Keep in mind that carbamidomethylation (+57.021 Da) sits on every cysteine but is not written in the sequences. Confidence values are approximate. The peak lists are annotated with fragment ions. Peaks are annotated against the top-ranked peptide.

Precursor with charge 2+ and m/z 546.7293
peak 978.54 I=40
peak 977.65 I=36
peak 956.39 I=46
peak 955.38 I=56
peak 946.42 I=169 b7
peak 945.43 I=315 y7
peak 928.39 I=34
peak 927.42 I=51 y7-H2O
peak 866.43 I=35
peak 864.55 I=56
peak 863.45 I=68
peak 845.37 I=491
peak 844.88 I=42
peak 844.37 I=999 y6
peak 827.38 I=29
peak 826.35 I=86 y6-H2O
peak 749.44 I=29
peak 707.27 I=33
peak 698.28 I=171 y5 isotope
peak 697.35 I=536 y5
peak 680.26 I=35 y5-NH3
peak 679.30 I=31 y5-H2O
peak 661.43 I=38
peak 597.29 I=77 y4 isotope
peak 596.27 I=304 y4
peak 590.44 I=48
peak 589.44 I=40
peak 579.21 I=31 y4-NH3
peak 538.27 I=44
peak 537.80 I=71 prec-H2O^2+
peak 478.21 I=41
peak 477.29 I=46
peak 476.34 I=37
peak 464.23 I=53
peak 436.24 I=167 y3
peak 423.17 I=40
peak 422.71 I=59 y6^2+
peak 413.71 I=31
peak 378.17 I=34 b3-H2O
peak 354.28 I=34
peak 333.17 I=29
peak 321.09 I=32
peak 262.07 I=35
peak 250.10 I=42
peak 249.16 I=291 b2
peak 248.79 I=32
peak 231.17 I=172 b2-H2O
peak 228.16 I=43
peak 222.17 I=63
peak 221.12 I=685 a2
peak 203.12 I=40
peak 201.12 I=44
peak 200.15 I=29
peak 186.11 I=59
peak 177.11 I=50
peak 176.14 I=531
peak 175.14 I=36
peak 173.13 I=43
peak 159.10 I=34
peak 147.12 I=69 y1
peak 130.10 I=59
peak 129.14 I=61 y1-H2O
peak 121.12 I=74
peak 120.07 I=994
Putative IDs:
* FTFTCCEK, 0.99
Modified residues: only the fixed ones; Chemical formula: C47H69N11O15S2; Precursor mass error: +2.2 ppm; Matched intensity: 54%; Backbone bonds with an ion: 6 of 7; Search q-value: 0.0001; Protein: Sulfite reductase (Ferredoxin) (Nmar_0679, A9A486); Species: Nitrosopumilus maritimus; Measured neutral mass: 1091.444 Da; Order not shown by the fragments: C6-E7

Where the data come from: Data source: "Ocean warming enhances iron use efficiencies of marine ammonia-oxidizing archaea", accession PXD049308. Taxon: Nitrosopumilus maritimus SCM1. The sample: strain: SCM1; material: whole cells; medium: trace metal clean medium with 1 mM ammonia. Digestion enzyme: trypsin. Data were collected on Orbitrap Fusion. Fragment tolerance: 0.5 m/z.